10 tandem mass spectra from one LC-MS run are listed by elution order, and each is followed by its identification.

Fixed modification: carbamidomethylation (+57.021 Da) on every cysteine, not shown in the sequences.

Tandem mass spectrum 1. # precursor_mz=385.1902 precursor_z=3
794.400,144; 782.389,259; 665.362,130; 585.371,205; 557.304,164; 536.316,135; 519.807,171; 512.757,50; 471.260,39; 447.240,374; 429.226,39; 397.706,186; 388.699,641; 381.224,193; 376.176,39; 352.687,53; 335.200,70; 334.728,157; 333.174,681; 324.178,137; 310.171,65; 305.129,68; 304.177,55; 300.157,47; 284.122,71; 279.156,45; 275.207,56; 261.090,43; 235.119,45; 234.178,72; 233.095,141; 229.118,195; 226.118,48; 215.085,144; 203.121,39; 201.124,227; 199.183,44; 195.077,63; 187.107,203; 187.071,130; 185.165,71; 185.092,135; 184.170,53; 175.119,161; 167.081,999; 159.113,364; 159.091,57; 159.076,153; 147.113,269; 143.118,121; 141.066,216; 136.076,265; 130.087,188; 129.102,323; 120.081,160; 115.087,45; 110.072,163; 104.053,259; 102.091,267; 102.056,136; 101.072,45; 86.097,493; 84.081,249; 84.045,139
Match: EMVEEFNKK
Confidence: 0.99
Marked peaks:
m/z 147.113: y_1
m/z 275.207: y_2
m/z 536.316: y_4
m/z 665.362: y_5
m/z 794.400: y_6
m/z 397.706: y_6²⁺
m/z 447.240: y_7²⁺
m/z 512.757: y_8²⁺
m/z 261.090: b_2
m/z 129.102: y_1-H2O
m/z 130.087: y_1-NH3
m/z 324.178: y_5-H2O²⁺
m/z 388.699: y_6-H2O²⁺
m/z 102.056: a_1
m/z 233.095: a_2
m/z 84.045: immonium E-H2O
m/z 84.081: immonium K-NH3
m/z 104.053: immonium M
m/z 120.081: immonium F

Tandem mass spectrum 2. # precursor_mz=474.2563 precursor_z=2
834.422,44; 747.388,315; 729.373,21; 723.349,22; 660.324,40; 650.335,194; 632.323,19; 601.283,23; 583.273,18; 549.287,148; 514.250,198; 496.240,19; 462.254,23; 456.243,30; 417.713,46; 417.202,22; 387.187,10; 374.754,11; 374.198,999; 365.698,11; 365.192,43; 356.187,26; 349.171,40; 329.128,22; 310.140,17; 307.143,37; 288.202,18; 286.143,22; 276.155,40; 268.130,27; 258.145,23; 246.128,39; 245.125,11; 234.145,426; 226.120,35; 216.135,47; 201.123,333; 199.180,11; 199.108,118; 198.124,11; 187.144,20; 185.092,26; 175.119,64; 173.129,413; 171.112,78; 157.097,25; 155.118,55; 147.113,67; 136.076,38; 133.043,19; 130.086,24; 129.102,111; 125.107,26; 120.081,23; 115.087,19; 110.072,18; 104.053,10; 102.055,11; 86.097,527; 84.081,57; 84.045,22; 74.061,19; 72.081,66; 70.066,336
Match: LSPTSLDSK
Confidence: 0.99
Marked peaks:
m/z 147.113: y_1
m/z 234.145: y_2
m/z 349.171: y_3
m/z 462.254: y_4
m/z 549.287: y_5
m/z 650.335: y_6
m/z 747.388: y_7
m/z 374.198: y_7²⁺
m/z 834.422: y_8
m/z 417.713: y_8²⁺
m/z 201.123: b_2
m/z 129.102: y_1-H2O
m/z 130.086: y_1-NH3
m/z 216.135: y_2-H2O
m/z 632.323: y_6-H2O
m/z 729.373: y_7-H2O
m/z 365.192: y_7-H2O²⁺
m/z 173.129: a_2
m/z 157.097: internal SP-CO
m/z 171.112: internal PT-CO
m/z 185.092: internal SP
m/z 199.108: internal PT
m/z 514.250: internal PTSLD
m/z 601.283: internal PTSLDS
m/z 70.066: immonium P
m/z 74.061: immonium T
m/z 84.081: immonium K-NH3
m/z 86.097: immonium L/I

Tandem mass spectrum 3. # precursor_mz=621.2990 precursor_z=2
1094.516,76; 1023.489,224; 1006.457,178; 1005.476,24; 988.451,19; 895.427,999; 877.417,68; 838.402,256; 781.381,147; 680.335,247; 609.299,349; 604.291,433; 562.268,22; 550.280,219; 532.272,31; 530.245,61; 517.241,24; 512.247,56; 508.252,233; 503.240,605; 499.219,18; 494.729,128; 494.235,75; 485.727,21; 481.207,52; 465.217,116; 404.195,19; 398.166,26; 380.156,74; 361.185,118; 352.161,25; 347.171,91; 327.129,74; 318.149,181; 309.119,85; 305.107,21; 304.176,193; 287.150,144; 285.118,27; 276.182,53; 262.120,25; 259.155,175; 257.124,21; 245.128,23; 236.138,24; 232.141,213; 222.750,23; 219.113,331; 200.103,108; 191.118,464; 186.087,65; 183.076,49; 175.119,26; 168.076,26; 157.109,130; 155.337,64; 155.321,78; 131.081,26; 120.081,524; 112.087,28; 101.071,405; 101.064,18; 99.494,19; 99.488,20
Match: FAQGGTATFEGR
Confidence: 0.99
Marked peaks:
m/z 175.119: y_1
m/z 232.141: y_2
m/z 361.185: y_3
m/z 508.252: y_4
m/z 609.299: y_5
m/z 680.335: y_6
m/z 781.381: y_7
m/z 838.402: y_8
m/z 895.427: y_9
m/z 1023.489: y_10
m/z 512.247: y_10²⁺
m/z 1094.516: y_11
m/z 219.113: b_2
m/z 347.171: b_3
m/z 404.195: b_4
m/z 562.268: b_6
m/z 157.109: y_1-H2O
m/z 877.417: y_9-H2O
m/z 1005.476: y_10-H2O
m/z 1006.457: y_10-NH3
m/z 503.240: y_10-H2O²⁺
m/z 191.118: a_2
m/z 186.087: internal QG
m/z 200.103: internal AQ
m/z 257.124: internal AQG
m/z 101.071: immonium Q
m/z 112.087: immonium R-NH3
m/z 120.081: immonium F

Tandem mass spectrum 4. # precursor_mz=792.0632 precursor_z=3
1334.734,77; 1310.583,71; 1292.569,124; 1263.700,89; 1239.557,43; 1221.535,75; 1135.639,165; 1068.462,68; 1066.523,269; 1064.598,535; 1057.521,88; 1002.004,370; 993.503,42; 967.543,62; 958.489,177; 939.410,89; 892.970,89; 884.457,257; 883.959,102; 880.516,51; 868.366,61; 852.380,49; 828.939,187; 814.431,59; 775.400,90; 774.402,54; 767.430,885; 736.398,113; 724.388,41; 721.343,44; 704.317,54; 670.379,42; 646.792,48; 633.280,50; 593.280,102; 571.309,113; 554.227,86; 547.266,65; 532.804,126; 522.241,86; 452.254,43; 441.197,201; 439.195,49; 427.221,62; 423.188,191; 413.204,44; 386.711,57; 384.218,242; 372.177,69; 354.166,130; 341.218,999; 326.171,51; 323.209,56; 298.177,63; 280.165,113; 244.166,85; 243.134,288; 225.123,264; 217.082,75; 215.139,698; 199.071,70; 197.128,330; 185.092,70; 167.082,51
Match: ELESMQGQHAQAPSIPVTEPPK
Confidence: 0.99
Marked peaks:
m/z 244.166: y_2
m/z 341.218: y_3
m/z 571.309: y_5
m/z 670.379: y_6
m/z 767.430: y_7
m/z 384.218: y_7²⁺
m/z 880.516: y_8
m/z 967.543: y_9
m/z 1064.598: y_10
m/z 532.804: y_10²⁺
m/z 1135.639: y_11
m/z 1263.700: y_12
m/z 1334.734: y_13
m/z 736.398: y_14²⁺
m/z 828.939: y_16²⁺
m/z 892.970: y_17²⁺
m/z 958.489: y_18²⁺
m/z 1002.004: y_19²⁺
m/z 1066.523: y_20²⁺
m/z 243.134: b_2
m/z 372.177: b_3
m/z 1239.557: b_11
m/z 1310.583: b_12
m/z 704.317: b_13²⁺
m/z 323.209: y_3-H2O
m/z 452.254: y_4-H2O
m/z 883.959: y_17-H2O²⁺
m/z 884.457: y_17-NH3²⁺
m/z 993.503: y_19-NH3²⁺
m/z 1057.521: y_20-H2O²⁺
m/z 225.123: b_2-H2O
m/z 354.166: b_3-H2O
m/z 441.197: b_4-H2O
m/z 1221.535: b_11-H2O
m/z 1292.569: b_12-H2O
m/z 646.792: b_12-H2O²⁺
m/z 215.139: a_2
m/z 167.082: internal PS-H2O
m/z 185.092: internal PS
m/z 197.128: internal PV
m/z 199.071: internal ES-H2O
m/z 217.082: internal ES
m/z 280.165: internal PSI-H2O
m/z 298.177: internal PSI
m/z 427.221: internal PVTE

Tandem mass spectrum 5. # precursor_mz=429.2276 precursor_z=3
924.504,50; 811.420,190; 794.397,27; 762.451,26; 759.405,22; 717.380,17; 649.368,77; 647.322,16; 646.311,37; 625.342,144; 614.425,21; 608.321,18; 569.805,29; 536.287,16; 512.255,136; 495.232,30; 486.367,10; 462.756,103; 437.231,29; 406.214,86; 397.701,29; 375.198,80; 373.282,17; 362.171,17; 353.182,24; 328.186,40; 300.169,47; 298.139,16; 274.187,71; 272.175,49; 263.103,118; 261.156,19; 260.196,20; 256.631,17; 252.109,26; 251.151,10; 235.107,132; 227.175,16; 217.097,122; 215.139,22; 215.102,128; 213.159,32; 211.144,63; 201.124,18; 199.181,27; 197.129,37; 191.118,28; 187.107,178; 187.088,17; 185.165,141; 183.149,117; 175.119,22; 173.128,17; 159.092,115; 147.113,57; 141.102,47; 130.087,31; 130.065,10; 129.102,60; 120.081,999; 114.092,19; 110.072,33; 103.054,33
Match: FDVIWLHNNK
Confidence: 0.99
Marked peaks:
m/z 147.113: y_1
m/z 261.156: y_2
m/z 375.198: y_3
m/z 512.255: y_4
m/z 256.631: y_4²⁺
m/z 625.342: y_5
m/z 811.420: y_6
m/z 406.214: y_6²⁺
m/z 924.504: y_7
m/z 462.756: y_7²⁺
m/z 569.805: y_9²⁺
m/z 263.103: b_2
m/z 362.171: b_3
m/z 129.102: y_1-H2O
m/z 130.087: y_1-NH3
m/z 495.232: y_4-NH3
m/z 794.397: y_6-NH3
m/z 397.701: y_6-NH3²⁺
m/z 235.107: a_2
m/z 185.165: internal VI-CO
m/z 187.107: internal DV-CO
m/z 213.159: internal VI
m/z 215.102: internal DV
m/z 251.151: internal LH
m/z 252.109: internal HN
m/z 272.175: internal IW-CO
m/z 300.169: internal IW
m/z 328.186: internal DVI
m/z 437.231: internal WLH
m/z 110.072: immonium H
m/z 120.081: immonium F
m/z 159.092: immonium W

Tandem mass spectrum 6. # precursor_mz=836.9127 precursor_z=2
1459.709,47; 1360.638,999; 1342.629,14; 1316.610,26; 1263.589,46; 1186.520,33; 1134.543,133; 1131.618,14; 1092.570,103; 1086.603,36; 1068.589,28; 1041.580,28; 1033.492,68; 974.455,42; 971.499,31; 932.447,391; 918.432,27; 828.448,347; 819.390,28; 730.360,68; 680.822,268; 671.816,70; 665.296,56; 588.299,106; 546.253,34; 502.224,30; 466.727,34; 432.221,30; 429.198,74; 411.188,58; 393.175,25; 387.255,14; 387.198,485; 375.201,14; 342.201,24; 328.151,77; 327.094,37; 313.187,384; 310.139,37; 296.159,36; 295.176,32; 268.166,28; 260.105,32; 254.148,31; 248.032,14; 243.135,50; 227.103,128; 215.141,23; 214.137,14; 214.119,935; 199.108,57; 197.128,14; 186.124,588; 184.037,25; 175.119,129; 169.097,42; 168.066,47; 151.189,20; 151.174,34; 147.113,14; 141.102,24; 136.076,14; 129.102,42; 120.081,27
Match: NVVPETTPGLYDPDR
Confidence: 0.99
Marked peaks:
m/z 175.119: y_1
m/z 387.198: y_3
m/z 502.224: y_4
m/z 665.296: y_5
m/z 932.447: y_8
m/z 466.727: y_8²⁺
m/z 1033.492: y_9
m/z 1134.543: y_10
m/z 1263.589: y_11
m/z 1360.638: y_12
m/z 680.822: y_12²⁺
m/z 1459.709: y_13
m/z 730.360: y_13²⁺
m/z 214.119: b_2
m/z 313.187: b_3
m/z 1342.629: y_12-H2O
m/z 671.816: y_12-H2O²⁺
m/z 295.176: b_3-H2O
m/z 296.159: b_3-NH3
m/z 186.124: a_2
m/z 197.128: internal VP
m/z 199.108: internal TP
m/z 227.103: internal PE
m/z 268.166: internal PGL
m/z 310.139: internal PET-H2O
m/z 328.151: internal PET
m/z 429.198: internal PETT
m/z 546.253: internal PGLYD
m/z 136.076: immonium Y

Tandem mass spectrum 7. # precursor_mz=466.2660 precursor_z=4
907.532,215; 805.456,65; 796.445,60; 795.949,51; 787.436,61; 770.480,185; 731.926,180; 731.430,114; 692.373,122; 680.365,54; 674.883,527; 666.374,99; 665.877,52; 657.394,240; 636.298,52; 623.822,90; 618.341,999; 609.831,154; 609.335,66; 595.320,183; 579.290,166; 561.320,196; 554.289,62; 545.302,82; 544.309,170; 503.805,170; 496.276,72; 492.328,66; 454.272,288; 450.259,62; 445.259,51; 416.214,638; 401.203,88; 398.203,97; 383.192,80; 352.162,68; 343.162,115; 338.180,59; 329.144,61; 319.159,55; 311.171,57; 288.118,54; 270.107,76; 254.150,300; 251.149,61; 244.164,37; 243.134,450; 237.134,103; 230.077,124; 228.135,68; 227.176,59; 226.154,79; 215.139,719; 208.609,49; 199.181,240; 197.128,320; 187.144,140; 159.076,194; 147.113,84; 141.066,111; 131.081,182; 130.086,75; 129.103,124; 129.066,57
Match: GTIEIINDVHILKPGDK
Confidence: 0.99
Marked peaks:
m/z 147.113: y_1
m/z 319.159: y_3
m/z 416.214: y_4
m/z 208.609: y_4²⁺
m/z 544.309: y_5
m/z 657.394: y_6
m/z 770.480: y_7
m/z 907.532: y_8
m/z 454.272: y_8²⁺
m/z 503.805: y_9²⁺
m/z 561.320: y_10²⁺
m/z 618.341: y_11²⁺
m/z 674.883: y_12²⁺
m/z 450.259: y_12³⁺
m/z 731.430: y_13²⁺
m/z 795.949: y_14²⁺
m/z 159.076: b_2
m/z 401.203: b_4
m/z 129.103: y_1-H2O
m/z 130.086: y_1-NH3
m/z 398.203: y_4-H2O
m/z 609.335: y_11-H2O²⁺
m/z 609.831: y_11-NH3²⁺
m/z 665.877: y_12-H2O²⁺
m/z 666.374: y_12-NH3²⁺
m/z 787.436: y_14-NH3²⁺
m/z 141.066: b_2-H2O
m/z 254.150: b_3-H2O
m/z 383.192: b_4-H2O
m/z 496.276: b_5-H2O
m/z 131.081: a_2
m/z 244.164: a_3
m/z 187.144: internal TI-CO
m/z 197.128: internal TI-H2O
m/z 199.181: internal II-CO
m/z 215.139: internal TI
m/z 226.154: internal KP
m/z 227.176: internal II
m/z 228.135: internal IN
m/z 230.077: internal ND
m/z 237.134: internal VH
m/z 243.134: internal IE
m/z 251.149: internal HI
m/z 270.107: internal PGD
m/z 329.144: internal NDV
m/z 343.162: internal IND
m/z 352.162: internal DVH
m/z 492.328: internal HILK
m/z 731.926: y_13²⁺ M+1
m/z 796.445: y_14²⁺ M+1

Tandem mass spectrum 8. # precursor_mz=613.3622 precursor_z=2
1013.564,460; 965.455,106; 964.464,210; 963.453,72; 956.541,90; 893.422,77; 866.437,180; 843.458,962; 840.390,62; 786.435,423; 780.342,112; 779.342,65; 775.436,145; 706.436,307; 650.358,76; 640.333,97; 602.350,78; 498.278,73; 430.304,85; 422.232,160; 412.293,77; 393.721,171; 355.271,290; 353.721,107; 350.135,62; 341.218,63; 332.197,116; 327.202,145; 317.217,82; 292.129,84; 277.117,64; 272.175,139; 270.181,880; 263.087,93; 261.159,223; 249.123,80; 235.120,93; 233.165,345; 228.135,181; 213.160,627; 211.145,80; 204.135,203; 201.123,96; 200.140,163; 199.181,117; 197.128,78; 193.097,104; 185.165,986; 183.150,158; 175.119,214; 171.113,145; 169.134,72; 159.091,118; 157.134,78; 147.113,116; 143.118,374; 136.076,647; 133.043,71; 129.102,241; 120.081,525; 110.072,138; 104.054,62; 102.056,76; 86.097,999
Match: VLGIGPSGDLIGK
Confidence: 0.99
Marked peaks:
m/z 147.113: y_1
m/z 204.135: y_2
m/z 317.217: y_3
m/z 430.304: y_4
m/z 602.350: y_6
m/z 786.435: y_8
m/z 393.721: y_8²⁺
m/z 843.458: y_9
m/z 422.232: y_9²⁺
m/z 956.541: y_10
m/z 1013.564: y_11
m/z 213.160: b_2
m/z 270.181: b_3
m/z 129.102: y_1-H2O
m/z 412.293: y_4-H2O
m/z 498.278: y_11-H2O²⁺
m/z 185.165: a_2
m/z 143.118: internal LG-CO
m/z 171.113: internal LG
m/z 228.135: internal GIG
m/z 341.218: internal LGIG
m/z 86.097: immonium L/I

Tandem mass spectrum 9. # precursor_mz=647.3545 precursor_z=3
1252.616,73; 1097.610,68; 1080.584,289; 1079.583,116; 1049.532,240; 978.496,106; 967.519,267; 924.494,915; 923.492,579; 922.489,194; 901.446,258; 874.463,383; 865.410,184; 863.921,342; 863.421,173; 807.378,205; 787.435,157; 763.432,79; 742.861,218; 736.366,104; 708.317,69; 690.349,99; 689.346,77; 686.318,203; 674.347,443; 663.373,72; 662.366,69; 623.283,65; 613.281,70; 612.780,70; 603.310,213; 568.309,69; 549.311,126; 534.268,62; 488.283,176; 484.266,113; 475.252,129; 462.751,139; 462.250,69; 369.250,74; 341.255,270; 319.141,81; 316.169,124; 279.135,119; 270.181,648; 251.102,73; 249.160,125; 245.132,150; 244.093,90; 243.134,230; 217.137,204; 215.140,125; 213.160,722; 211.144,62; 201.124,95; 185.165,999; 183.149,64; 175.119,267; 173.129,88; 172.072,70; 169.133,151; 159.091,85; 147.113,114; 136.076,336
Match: NGTKPLLGADVSLADIAER
Confidence: 0.90
Marked peaks:
m/z 175.119: y_1
m/z 488.283: y_4
m/z 603.310: y_5
m/z 674.347: y_6
m/z 787.435: y_7
m/z 874.463: y_8
m/z 172.072: b_2
m/z 967.519: b_10
m/z 484.266: b_10²⁺
m/z 568.309: b_12-H2O²⁺

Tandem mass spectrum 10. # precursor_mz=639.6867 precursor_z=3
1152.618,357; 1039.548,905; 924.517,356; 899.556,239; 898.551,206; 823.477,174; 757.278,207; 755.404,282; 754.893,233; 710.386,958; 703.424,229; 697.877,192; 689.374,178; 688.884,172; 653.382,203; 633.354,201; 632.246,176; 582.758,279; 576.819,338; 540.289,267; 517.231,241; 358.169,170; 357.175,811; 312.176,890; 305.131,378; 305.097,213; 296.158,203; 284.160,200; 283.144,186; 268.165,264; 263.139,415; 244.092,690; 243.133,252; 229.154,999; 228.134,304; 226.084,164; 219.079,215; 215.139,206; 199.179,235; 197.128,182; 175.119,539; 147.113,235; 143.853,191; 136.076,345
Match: [Gln->pyro-Glu]-QAIINEILDTLGLLDHR
Confidence: 0.99
Marked peaks:
m/z 175.119: y_1
m/z 312.176: y_2
m/z 540.289: y_4
m/z 653.382: y_5
m/z 710.386: y_6
m/z 823.477: y_7
m/z 924.517: y_8
m/z 1039.548: y_9
m/z 1152.618: y_10
m/z 576.819: y_10²⁺
m/z 633.354: y_11²⁺
m/z 697.877: y_12²⁺
m/z 754.893: y_13²⁺
m/z 296.158: b_3
m/z 688.884: y_12-H2O²⁺
m/z 689.374: y_12-NH3²⁺
m/z 268.165: a_3
m/z 197.128: internal TL-H2O
m/z 215.139: internal TL
m/z 228.134: internal IN
m/z 243.133: internal EI
m/z 244.092: internal NE
m/z 357.175: internal INE

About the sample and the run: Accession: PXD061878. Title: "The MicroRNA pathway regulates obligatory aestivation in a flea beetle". This one is from Psylliodes chrysocephalus. Sample details: material: whole body, adult females (pool of 4). For digestion, trypsin was used. For these measurements the instrument was Q Exactive and fragmentation was done by HCD.